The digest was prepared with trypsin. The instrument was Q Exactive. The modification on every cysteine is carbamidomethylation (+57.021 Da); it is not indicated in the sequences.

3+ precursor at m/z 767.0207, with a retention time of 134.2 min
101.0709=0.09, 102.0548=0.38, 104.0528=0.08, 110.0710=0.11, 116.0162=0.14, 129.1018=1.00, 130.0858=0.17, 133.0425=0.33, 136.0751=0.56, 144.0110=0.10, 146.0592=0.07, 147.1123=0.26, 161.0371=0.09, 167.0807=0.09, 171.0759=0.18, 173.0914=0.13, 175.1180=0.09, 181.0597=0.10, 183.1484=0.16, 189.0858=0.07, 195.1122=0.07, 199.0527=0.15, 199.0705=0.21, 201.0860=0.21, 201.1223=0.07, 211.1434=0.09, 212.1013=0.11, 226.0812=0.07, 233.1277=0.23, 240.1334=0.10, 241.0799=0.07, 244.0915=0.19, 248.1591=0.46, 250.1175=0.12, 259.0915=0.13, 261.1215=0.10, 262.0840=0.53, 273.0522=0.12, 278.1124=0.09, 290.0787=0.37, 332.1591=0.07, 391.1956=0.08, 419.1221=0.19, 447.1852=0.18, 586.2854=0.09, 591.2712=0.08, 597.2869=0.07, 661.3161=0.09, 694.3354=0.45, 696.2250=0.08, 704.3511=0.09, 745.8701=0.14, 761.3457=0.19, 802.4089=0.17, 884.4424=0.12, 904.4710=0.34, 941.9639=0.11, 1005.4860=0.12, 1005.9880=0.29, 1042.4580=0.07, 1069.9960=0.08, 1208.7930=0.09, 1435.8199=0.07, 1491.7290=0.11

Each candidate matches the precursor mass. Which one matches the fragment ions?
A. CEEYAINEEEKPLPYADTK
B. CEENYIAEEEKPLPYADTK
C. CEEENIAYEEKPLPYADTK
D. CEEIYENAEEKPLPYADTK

Candidate B. Matches among the b and y ions: 9 for A, 12 for B, 9 for C and 10 for D.

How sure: confident
Interpreted peaks:
* 102.0548 = immonium E
* 129.1018 = y1-H2O
* 130.0858 = y1-NH3
* 133.0425 = a1
* 136.0751 = immonium Y
* 147.1123 = y1
* 173.0914 = y3-H2O 2+
* 183.1484 = PL-CO internal
* 201.0860 = AE internal
* 211.1434 = PL internal
* 226.0812 = EN-H2O internal
* 233.1277 = PY-CO internal
* 241.0799 = EE-H2O internal
* 244.0915 = EN internal
* 248.1591 = y2
* 250.1175 = NY-CO internal
* 259.0915 = EE internal
* 261.1215 = PY internal
* 262.0840 = a2
* 278.1124 = NY internal
* 290.0787 = b2
* 332.1591 = PYA internal
* 391.1956 = NYI internal
* 419.1221 = b3
* 447.1852 = PYAD internal
* 597.2869 = y5
* 694.3354 = y6
* 696.2250 = b5
* 745.8701 = y13 2+
* 761.3457 = precursor-NH3 3+
* 802.4089 = y14 2+
* 904.4710 = y8
* 1005.4860 = y17 2+
* 1069.9960 = y18 2+